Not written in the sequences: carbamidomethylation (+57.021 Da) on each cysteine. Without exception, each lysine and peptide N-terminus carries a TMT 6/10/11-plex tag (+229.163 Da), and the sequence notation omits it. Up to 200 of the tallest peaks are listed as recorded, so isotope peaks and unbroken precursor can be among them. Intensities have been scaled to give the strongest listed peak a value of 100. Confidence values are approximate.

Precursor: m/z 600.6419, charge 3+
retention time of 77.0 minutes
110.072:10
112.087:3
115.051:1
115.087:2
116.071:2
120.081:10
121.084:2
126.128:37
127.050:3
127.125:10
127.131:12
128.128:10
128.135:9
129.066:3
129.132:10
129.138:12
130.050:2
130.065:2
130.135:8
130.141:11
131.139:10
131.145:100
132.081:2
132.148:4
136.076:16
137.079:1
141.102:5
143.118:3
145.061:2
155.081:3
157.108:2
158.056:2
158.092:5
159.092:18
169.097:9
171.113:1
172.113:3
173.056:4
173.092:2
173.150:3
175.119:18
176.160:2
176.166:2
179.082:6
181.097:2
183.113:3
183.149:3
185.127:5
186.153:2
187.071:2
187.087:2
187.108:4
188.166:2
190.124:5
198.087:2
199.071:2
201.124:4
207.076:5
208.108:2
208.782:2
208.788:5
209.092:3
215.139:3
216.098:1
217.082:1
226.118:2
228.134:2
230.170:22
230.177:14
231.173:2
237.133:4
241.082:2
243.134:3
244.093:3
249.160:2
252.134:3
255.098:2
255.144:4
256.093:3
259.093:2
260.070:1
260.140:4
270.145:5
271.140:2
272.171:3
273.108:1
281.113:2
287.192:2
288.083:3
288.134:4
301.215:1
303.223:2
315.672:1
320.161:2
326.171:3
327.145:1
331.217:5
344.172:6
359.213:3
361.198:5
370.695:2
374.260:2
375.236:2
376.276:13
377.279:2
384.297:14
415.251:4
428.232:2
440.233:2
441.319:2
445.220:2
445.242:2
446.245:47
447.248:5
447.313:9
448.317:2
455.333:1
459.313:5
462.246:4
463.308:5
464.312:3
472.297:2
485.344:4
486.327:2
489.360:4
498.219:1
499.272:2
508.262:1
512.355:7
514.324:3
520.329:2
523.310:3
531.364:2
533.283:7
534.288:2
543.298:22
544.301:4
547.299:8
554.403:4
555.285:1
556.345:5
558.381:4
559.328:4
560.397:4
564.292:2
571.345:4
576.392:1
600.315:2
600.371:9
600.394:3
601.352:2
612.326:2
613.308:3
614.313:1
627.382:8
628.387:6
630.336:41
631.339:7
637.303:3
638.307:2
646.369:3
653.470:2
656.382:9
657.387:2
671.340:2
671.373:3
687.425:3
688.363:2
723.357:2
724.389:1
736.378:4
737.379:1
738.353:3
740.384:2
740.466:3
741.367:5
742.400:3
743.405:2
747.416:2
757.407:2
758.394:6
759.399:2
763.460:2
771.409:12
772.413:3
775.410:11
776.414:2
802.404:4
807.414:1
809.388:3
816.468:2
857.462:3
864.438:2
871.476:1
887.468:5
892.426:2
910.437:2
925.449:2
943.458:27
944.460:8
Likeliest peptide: TDPLDGDVQPATWR
Confidence: almost certain
Formula: C76[13C]4H123N20[15N]O26; Calculated monoisotopic mass: 1798.9053 Da; Mass error: -0.8 ppm; Share of listed intensity explained: 59%; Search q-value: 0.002; From protein: Heparan-alpha-glucosaminide N-acetyltransferase (HGSNAT, Q68CP4); Position in protein: 247-260; Observed mass: 1798.904 Da
Annotated peaks:
imm(R-NH3)	112.087
reporter	126.128
reporter	127.125
reporter	127.131
reporter	128.128
reporter	128.135
reporter	129.132
reporter	129.138
reporter	130.135
reporter	130.141
reporter	131.139
reporter	131.145
reporter M+1	132.148
int. PA-CO	141.102
int. DG-CO	145.061
int. AT-H2O	155.081
y1-H2O	157.108
y1-NH3	158.092
imm(W)	159.092
int. PA	169.097
int. DG	173.056
int. AT	173.092
y1	175.119
int. QP	226.118
int. VQ	228.134
whole tag	230.170
whole tag M+1	231.173
int. PAT-H2O	252.134
int. TW-CO	260.140
int. PAT	270.145
int. DGD	288.083
int. TW	288.134
a1	303.223
y5^2	315.672
int. DPL	326.171
b1	331.217
y2-NH3	344.172
y2	361.198
y6-H2O^2	370.695
b2-H2O	428.232
y3-NH3	445.220
b2	446.245
b2 M+1	447.248
y3	462.246
int. PLDGD	498.219
y4	533.283
y4 M+1	534.288
b3	543.298
b3 M+1	544.301
y5-H2O	612.326
y5-NH3	613.308
y5-NH3 M+1	614.313
a4	628.387
y5	630.336
y5 M+1	631.339
b4	656.382
b4 M+1	657.387
y6-H2O	740.384
y6-NH3	741.367
y6	758.394
y6 M+1	759.399
b5	771.409
b5 M+1	772.413
y7	857.462
b7-H2O	925.449
b7	943.458
b7 M+1	944.460

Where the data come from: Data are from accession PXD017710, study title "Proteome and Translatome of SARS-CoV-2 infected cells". The sample was sourced from Homo sapiens. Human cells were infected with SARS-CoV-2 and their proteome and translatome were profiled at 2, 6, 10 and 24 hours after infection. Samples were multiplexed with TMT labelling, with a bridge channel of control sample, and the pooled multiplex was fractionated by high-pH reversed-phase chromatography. The sample: run type: fraction series; material: cells; fraction: 2. enzyme=trypsin. These are HCD spectra acquired on Q Exactive HF.